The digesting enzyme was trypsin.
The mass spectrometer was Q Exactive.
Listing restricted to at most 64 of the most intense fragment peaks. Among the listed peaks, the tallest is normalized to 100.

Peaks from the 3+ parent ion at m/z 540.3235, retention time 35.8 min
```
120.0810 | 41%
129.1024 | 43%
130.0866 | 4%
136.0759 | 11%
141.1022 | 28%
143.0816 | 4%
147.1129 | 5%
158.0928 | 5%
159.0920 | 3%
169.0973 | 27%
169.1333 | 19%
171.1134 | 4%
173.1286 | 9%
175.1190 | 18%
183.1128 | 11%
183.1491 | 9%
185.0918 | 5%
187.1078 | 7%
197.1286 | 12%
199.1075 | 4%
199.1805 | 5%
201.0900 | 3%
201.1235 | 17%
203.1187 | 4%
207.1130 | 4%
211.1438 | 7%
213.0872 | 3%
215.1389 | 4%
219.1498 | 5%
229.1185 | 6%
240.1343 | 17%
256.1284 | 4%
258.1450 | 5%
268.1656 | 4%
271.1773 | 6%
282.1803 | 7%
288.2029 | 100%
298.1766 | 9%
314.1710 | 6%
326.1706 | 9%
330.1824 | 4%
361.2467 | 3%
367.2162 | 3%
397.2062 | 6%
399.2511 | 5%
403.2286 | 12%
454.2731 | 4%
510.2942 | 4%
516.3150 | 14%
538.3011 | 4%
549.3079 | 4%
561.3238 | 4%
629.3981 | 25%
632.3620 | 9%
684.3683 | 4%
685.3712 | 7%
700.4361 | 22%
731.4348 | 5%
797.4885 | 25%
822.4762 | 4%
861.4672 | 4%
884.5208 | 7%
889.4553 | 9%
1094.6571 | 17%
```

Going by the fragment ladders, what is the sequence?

Since the precursor at m/z 540.3235 has charge 3+, its neutral mass is 1617.949 Da.

Series: y; read from: C-terminus; start: water plus a proton (19.018):
y1 175.1190: +156.1012 = R
y2 288.2029: +113.0839 = L/I
y3 403.2286: +115.0257 = D
y4 516.3150: +113.0864 = L/I
y5 629.3981: +113.0831 = L/I
y6 700.4361: +71.0380 = A
y7 797.4885: +97.0524 = P
y8 884.5208: +87.0323 = S
y10 1094.6571: +210.1363 = possibly L/I + P (order not shown)
Step from the final y ion to the whole peptide (MH+): 524.30 = a gap, not read here

b series from the N-terminal end, starting value H+ (1.007):
b2 169.0973: +168.0900 = possibly A + P (order not shown)
b3 268.1656: +99.0683 = V
b4 397.2062: +129.0406 = E
b(n) 822.4762: +425.2700 = a gap, not read here

The complement of y 1094.6571 lies 128.10 from b 397.2062: K

So far the sequence reads {168.0900}VEK{210.1363}SPALLDLR, with masses in place of the unread parts. I and L are not distinguished.

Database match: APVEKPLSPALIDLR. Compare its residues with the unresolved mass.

AP accounts for the 168.0900 gap (calc. 168.090).
PL accounts for the 210.1363 gap (calc. 210.137).
The peptide's calculated mass is 1617.945 Da.

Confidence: secure, 99%
Marked peaks:
175.1190,y1+
288.2029,y2+
403.2286,y3+
516.3150,y4+
629.3981,y5+
700.4361,y6+
797.4885,y7+
399.2511,y7++
884.5208,y8+
1094.6571,y10+
169.0973,b2+
268.1656,b3+
397.2062,b4+
822.4762,b8+
158.0928,y1-NH3+
271.1773,y2-NH3+
141.1022,a2+
169.1333,internal-PV-CO
173.1286,internal-LS-CO
183.1128,internal-LS-H2O
183.1491,internal-PL-CO
185.0918,internal-SP
197.1286,internal-PV
201.1235,internal-LS
211.1438,internal-PL
229.1185,internal-VE
240.1343,internal-EK-H2O
256.1284,internal-SPA
258.1450,internal-EK
282.1803,internal-PAL
298.1766,internal-PLS
326.1706,internal-PVE
510.2942,internal-PALID